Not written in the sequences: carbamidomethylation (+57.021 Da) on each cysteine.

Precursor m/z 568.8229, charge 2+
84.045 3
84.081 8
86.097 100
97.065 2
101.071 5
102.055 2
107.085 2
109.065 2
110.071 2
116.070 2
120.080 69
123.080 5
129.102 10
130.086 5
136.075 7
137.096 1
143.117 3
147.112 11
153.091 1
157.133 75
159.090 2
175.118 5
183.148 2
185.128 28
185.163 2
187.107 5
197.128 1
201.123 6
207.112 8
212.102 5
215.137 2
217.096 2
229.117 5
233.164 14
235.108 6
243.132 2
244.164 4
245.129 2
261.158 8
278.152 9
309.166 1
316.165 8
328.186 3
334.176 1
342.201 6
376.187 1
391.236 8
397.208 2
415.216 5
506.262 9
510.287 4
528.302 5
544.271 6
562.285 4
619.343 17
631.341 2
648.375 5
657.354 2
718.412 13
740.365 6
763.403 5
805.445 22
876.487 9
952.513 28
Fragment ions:
| m/z | ion |
|---|---|
| 147.112 | y1+ +K |
| 278.152 | y2+ +M |
| 391.236 | y3+ +L |
| 506.262 | y4+ +D |
| 619.343 | y5+ +L |
| 718.412 | y6+ +V |
| 805.445 | y7+ +S |
| 952.513 | y8+ +F |
| 185.128 | b2+ +AI |
| 129.102 | y1-H2O+ |
| 130.086 | y1-NH3+ |
| 157.133 | a2+ |
| 187.107 | int(SV) |
| 201.123 | int(LD-CO) |
| 207.112 | int(FS-CO) |
| 217.096 | int(FS-H2O) |
| 229.117 | int(LD) |
| 233.164 | int(IF-CO) |
| 235.108 | int(FS) |
| 245.129 | int(LM) |
| 261.158 | int(IF) |
| 316.165 | int(FSV-H2O) |
| 328.186 | int(VLD) |
| 334.176 | int(FSV) |
| 342.201 | int(LDL) |
| 415.216 | int(SVLD) |
| 84.081 | immonium K-NH3 |
| 86.097 | immonium L/I |
| 120.080 | immonium F |
What it could be:
- AIFSVLDLMK - 99%
PTMs: none; Chemical formula: C53H89N11O14S; Calculated monoisotopic mass: 1135.6311 Da; Precursor mass error: +0.1 ppm; Matched intensity: 81%; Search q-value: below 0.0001; From protein: T-complex protein 11-like protein 1 (Tcp11l1, Q8BTG3); Location: 214-223; Organism: Mus musculus; Precursor neutral mass: 1135.631 Da; Order not shown by the fragments: A1-I2

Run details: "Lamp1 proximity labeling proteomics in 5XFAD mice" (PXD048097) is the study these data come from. Sample: Mus musculus. The sample: treatment: proximity labeling with Lamp1 bait. The enzyme used for digestion was trypsin. The fragmentation method was HCD, and the measurements were made on Q Exactive.